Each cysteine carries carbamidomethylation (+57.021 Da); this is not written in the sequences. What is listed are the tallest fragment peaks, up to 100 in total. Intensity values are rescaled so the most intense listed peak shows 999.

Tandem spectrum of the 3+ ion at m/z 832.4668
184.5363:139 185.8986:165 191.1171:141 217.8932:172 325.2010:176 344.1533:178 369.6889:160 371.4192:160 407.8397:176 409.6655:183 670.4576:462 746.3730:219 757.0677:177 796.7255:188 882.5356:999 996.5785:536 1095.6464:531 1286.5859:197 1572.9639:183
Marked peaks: 670.4576 -> y6, 882.5356 -> y8, 996.5785 -> y9, 1095.6464 -> y10, 746.3730 -> b7, 191.1171 -> a2, 344.1533 -> internal-TGGQ
Call: AFLDDLAIVTGGQVVNPDVGLLLR [weak]
Measured neutral mass: 2494.379 Da

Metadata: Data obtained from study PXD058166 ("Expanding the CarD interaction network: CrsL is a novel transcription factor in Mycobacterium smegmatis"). In terms of species, the sample is from Mycolicibacterium smegmatis. Digest: trypsin. Instrument: Orbitrap Fusion Lumos; fragmentation: HCD.